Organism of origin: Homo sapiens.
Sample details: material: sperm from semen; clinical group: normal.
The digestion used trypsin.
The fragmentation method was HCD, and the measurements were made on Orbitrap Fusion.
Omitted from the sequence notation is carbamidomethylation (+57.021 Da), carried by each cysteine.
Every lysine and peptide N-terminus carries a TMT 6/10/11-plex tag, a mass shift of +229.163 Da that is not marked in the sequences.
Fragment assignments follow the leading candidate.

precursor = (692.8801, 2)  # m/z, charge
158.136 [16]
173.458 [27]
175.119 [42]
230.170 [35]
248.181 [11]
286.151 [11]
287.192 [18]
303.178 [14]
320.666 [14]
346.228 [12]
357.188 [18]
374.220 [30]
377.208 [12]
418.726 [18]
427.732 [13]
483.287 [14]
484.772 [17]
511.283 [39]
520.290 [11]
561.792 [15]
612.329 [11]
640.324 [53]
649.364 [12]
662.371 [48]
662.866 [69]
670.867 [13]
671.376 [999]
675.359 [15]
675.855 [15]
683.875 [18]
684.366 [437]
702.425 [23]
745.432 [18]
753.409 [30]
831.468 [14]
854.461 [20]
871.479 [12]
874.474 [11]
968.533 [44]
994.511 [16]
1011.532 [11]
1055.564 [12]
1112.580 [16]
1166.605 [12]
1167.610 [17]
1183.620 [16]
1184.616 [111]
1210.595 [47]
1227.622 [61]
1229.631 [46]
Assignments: 684.366 is p-NH3²⁺; 640.324 is b4; 175.119 is y1; 511.283 is b3; 230.170 is cleaved tag; 753.409 is b5; 374.220 is b2; 854.461 is b6; 357.188 is y4-NH3; 745.432 is y7; 418.726 is b6-H2O²⁺; 287.192 is b1; 683.875 is p-H2O²⁺; 994.511 is b7-NH3; 561.792 is b9-NH3²⁺; 483.287 is a3; 303.178 is y3; 427.732 is b6²⁺; 377.208 is b5²⁺; 346.228 is a2; 874.474 is y8; 286.151 is y3-NH3; 1011.532 is b7; 612.329 is a4
Peptide: GSHELTR(+0.98)AGAR [90%]
PTMs: citrullination on R7; Chemical formula: C54[13C]4H98N19[15N]O19; Backbone bonds with an ion: 9 of 10; Observed mass: 1383.746 Da; Residues the ladder does not order: G9-A10